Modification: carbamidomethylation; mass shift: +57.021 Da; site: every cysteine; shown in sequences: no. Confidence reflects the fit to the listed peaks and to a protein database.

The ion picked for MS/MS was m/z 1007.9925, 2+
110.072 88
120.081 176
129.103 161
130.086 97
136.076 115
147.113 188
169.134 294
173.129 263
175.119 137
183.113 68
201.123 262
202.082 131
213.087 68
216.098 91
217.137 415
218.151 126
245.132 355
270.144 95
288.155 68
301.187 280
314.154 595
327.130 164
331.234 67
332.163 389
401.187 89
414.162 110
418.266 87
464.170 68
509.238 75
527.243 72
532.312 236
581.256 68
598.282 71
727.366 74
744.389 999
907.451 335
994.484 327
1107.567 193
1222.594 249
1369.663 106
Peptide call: LMSISNFDLSYPDNSLAK [99%]
Monoisotopic mass: 2013.9717 Da
Intensity explained: 81%
Cleavages seen: 13 of 17
Stretches of unproven order: L1-M2, I4-N6, P12-D13
Matched peaks:
120.081 → imm F
129.103 → y(1)-H2O
130.086 → y(1)-NH3
136.076 → imm Y
147.113 → y(1)
201.123 → y(2)-NH3
202.082 → internal-SN
213.087 → internal-PD
217.137 → a(2)
218.151 → y(2)
245.132 → b(2)
270.144 → internal-SIS-H2O
288.155 → internal-SIS
314.154 → b(3)-H2O
327.130 → internal-PDN
331.234 → y(3)
332.163 → b(3)
414.162 → internal-PDNS
418.266 → y(4)
527.243 → internal-PDNSL
532.312 → y(5)
598.282 → internal-PDNSLA
727.366 → y(7)-NH3
744.389 → y(7)
907.451 → y(8)
994.484 → y(9)
1107.567 → y(10)
1222.594 → y(11)
1369.663 → y(12)

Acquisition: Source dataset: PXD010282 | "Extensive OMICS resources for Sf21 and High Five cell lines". Species in the dataset: Spodoptera frugiperda and Trichoplusia ni. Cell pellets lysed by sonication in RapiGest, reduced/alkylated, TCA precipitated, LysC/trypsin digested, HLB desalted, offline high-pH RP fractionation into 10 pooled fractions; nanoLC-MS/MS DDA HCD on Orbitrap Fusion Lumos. Conditions of this sample: strain: Sf21; material: cells; extract: tryptic peptides, high pH reversed-phase prefractionated; method: MaxQuant Andromeda peak list, HCD FTMS. The protease used was trypsin. Note that fragments of known charge are reported as if singly charged.